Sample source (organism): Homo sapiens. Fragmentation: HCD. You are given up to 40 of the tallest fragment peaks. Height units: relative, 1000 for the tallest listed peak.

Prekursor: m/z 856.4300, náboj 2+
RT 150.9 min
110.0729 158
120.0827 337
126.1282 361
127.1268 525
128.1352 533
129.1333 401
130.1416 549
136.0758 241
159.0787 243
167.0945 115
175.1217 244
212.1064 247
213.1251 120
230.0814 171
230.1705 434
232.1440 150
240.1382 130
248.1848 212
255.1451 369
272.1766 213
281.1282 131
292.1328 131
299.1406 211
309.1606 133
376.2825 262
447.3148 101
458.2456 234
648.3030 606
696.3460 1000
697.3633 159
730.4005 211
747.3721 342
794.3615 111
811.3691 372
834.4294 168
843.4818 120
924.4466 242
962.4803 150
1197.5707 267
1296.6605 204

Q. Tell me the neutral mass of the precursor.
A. The value is 1710.845 Da, the product of (m/z − 1.00728) and 2.

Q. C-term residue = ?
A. Arginine (R)

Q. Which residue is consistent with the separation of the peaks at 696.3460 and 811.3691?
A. Spacing 115.0231 -> asparagine (N) with deamidation, residue mass 115.0269.

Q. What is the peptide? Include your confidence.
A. {"GTASVVC[+57.0215]LLN[+0.9840]NFYPR": "95%"}

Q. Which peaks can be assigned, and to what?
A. 120.08 (imm(F)), 136.08 (imm(Y)), 159.08 (b2), 175.12 (y1), 212.11 (b3-H2O), 255.15 (y2-NH3), 272.18 (y2), 299.14 (b4-H2O), 696.35 (y5), 794.36 (y6-NH3), 811.37 (y6), 924.45 (y7), 1197.57 (y9), 1296.66 (y10)

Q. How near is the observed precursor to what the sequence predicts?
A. The mass error is +3.2 ppm, as the calculated m/z is 856.4272.